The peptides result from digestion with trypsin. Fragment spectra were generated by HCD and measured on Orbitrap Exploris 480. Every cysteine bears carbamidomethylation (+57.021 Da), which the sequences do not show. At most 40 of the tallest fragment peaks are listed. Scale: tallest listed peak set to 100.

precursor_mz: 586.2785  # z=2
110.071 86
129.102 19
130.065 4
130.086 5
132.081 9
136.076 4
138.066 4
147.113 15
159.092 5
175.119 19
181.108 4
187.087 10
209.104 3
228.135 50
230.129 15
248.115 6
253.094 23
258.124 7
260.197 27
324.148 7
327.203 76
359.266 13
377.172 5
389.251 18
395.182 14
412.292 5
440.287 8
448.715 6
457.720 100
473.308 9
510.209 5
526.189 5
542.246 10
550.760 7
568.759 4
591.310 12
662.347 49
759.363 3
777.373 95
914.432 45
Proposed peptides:
  AWHDASDTIR [99%]
Error: +0.6 ppm
Order not shown by the fragments: S6-D7, T8-I9
Assigned peaks:
110.071 86 (H immonium)
129.102 19 (unassigned)
130.065 4 (unassigned)
130.086 5 (unassigned)
132.081 9 (unassigned)
136.076 4 (unassigned)
138.066 4 (unassigned)
147.113 15 (unassigned)
159.092 5 (W immonium)
175.119 19 (y1)
181.108 4 (unassigned)
187.087 10 (unassigned)
209.104 3 (unassigned)
228.135 50 (unassigned)
230.129 15 (a2)
248.115 6 (unassigned)
253.094 23 (internal HD)
258.124 7 (b2)
260.197 27 (unassigned)
324.148 7 (internal WH)
327.203 76 (unassigned)
359.266 13 (unassigned)
377.172 5 (b3-H2O)
389.251 18 (y3)
395.182 14 (b3)
412.292 5 (unassigned)
440.287 8 (unassigned)
448.715 6 (y8-H2O²⁺)
457.720 100 (y8²⁺)
473.308 9 (unassigned)
510.209 5 (b4)
526.189 5 (unassigned)
542.246 10 (y9-NH3²⁺)
550.760 7 (y9²⁺)
568.759 4 (unassigned)
591.310 12 (y5)
662.347 49 (y6)
759.363 3 (y7-H2O)
777.373 95 (y7)
914.432 45 (y8)